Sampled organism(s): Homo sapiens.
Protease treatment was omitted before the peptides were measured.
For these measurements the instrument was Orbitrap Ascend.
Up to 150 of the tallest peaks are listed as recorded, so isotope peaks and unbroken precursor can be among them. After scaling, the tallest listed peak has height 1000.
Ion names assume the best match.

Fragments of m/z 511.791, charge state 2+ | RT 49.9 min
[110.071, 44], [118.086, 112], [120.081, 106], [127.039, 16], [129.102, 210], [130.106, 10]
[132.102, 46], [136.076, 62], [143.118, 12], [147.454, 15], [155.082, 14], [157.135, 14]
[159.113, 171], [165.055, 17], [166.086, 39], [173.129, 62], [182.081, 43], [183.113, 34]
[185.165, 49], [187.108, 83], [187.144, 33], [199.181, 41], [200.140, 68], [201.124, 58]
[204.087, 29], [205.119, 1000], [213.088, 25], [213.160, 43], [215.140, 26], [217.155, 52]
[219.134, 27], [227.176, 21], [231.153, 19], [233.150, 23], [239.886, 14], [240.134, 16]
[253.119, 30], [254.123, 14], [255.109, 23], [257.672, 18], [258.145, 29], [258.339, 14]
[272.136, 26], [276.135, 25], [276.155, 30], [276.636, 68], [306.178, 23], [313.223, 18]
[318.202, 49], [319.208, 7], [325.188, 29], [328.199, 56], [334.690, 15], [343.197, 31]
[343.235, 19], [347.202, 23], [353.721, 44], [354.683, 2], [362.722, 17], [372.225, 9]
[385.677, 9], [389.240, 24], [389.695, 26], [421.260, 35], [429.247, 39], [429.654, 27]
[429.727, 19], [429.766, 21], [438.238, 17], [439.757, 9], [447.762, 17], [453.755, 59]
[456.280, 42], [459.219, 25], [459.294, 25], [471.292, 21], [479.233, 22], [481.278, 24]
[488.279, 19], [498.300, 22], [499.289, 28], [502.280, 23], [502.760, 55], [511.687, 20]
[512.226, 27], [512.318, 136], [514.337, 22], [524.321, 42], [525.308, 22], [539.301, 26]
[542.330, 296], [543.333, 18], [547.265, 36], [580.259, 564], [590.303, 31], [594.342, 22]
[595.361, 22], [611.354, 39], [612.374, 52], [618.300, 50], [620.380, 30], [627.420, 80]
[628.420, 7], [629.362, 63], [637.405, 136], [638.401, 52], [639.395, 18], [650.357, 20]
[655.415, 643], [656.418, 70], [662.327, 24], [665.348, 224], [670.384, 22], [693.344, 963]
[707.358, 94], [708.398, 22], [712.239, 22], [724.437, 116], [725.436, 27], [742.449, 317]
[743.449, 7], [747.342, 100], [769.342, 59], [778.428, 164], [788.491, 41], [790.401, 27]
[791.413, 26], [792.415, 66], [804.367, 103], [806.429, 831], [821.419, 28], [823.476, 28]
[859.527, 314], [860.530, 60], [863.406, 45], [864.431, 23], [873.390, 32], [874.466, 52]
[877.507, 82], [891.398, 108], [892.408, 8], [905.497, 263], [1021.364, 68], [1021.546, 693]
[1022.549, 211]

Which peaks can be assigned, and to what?
m/z 118.086: y1 +V
m/z 217.155: y2 +V
m/z 637.405: y6
m/z 272.136: b2 +DR
m/z 580.259: b5 +NGH
m/z 693.344: b6 +I
m/z 806.429: b7 +I
m/z 905.497: b8 +V
m/z 255.109: b2-NH3
m/z 665.348: a6
m/z 778.428: a7
m/z 877.507: a8
m/z 421.260: int(GHII)
m/z 110.071: H immonium

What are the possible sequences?
#1 DRNGHIIVV (confidence 99%)

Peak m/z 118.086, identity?
Ion: y1. m/z: 118.086. Corresponds to the last residue (V), charge 1+.

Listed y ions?
y1, y2 and y6.

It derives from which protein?
Tripartite motif-containing protein 2 (TRIM2, Q9C040), residues 584 to 592; it is shared, with other genes numbering 1.

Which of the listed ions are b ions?
b2, b5, b6, b7 and b8.